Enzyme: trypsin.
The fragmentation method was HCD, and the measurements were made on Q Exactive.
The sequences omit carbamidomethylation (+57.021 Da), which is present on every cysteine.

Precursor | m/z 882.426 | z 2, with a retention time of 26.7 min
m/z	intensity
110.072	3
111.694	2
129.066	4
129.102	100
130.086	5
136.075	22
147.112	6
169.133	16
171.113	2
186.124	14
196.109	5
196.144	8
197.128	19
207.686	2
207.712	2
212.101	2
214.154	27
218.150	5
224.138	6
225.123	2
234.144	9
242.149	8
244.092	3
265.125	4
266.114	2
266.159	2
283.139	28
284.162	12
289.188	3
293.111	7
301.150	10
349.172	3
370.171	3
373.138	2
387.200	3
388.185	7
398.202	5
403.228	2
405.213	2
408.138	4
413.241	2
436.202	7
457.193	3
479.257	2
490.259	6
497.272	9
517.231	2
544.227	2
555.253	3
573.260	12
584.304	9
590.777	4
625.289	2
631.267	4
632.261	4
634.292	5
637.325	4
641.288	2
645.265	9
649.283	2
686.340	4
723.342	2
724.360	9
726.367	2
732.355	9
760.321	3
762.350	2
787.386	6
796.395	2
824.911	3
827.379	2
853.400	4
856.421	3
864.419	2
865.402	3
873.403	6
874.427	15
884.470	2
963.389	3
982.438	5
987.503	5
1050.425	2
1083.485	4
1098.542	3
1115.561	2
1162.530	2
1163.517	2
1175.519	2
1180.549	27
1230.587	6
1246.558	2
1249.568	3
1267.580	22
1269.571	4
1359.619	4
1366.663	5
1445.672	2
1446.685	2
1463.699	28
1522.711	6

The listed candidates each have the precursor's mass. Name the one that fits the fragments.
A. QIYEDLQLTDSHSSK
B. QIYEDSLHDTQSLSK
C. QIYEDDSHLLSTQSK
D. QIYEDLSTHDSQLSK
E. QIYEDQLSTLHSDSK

Pick E, QIYEDQLSTLHSDSK. Looking at matched b and y ions, we get 10 for A, 9 for B, 9 for C, 9 for D and 16 for E.

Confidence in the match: secure, 99%
Peak assignments:
y1 +K: 147.112
y2 +S: 234.144
y3 +D: 349.172
y4 +S: 436.202
y5 +H: 573.260
y6 +L: 686.340
y7 +T: 787.386
y8 +S: 874.427
y9 +L: 987.503
y10 +Q: 1115.561
y11 +D: 1230.587
y12 +E: 1359.619
y13 +Y: 1522.711
b2 +QI: 242.149
b3 +Y: 405.213
b5 +ED: 649.283
y1-H2O: 129.102
y1-NH3: 130.086
y5-H2O: 555.253
y8-H2O: 856.421
y10-NH3: 1098.542
b2-H2O: 224.138
b2-NH3: 225.123
b3-H2O: 387.200
b3-NH3: 388.185
b4-NH3: 517.231
b5-H2O: 631.267
b5-NH3: 632.261
b6-NH3: 760.321
a2: 214.154
parent-H2O(2+): 873.403
int(YED): 408.138
immonium H: 110.072
immonium Y: 136.075